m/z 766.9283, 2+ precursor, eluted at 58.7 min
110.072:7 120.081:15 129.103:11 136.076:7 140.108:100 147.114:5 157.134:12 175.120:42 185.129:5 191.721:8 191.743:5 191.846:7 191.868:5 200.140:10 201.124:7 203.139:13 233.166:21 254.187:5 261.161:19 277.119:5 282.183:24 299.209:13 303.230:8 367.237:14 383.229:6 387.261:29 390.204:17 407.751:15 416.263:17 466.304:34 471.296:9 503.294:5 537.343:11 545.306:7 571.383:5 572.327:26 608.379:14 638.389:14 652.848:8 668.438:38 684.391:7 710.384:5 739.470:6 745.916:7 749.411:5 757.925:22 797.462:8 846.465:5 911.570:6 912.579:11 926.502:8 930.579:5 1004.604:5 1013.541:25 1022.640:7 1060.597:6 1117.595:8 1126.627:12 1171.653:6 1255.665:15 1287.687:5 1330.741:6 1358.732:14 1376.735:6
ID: LFELSELREGLAR (0.99)
Modified residues: none | Calculated monoisotopic mass: 1531.8358 Da | Precursor mass error: +4.0 ppm | Explained intensity: 38% | Cleavages seen: 9 of 12 | Taxon: Homo sapiens | Neutral mass: 1531.842 Da | Order not fixed by the main ion series: S5-E6, L7-R8, G10-L11
Peak labels:
- 175.120: y(1)
- 572.327: y(10)^2
- 1013.541: y(9)-NH3
- 757.925: parent-H2O^2
- 233.166: a(2)
- 261.161: b(2)
- 390.204: b(3)
- 416.263: y(4)
- 120.081: immonium F
- 407.751: y(7)^2
- 1255.665: y(11)-NH3
- 1358.732: b(12)
- 1126.627: y(10)-NH3
- 926.502: y(8)-NH3
- 797.462: y(7)-NH3
- 1117.595: b(9)
- 684.391: y(6)-NH3
- 545.306: y(5)
- 1330.741: a(12)
- 710.384: y(12)^2
- 503.294: b(4)
- 1287.687: b(11)

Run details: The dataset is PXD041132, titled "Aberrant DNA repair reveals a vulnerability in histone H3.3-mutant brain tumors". Sampled organism(s): Homo sapiens. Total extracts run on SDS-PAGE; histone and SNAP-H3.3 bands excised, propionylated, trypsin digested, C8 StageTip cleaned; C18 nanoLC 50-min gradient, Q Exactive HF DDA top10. Conditions of this sample: strain: U2OS; material: cells (histone gel bands from total extract). Proteolysis was carried out with trypsin. Acquisition: HCD on Q Exactive HF.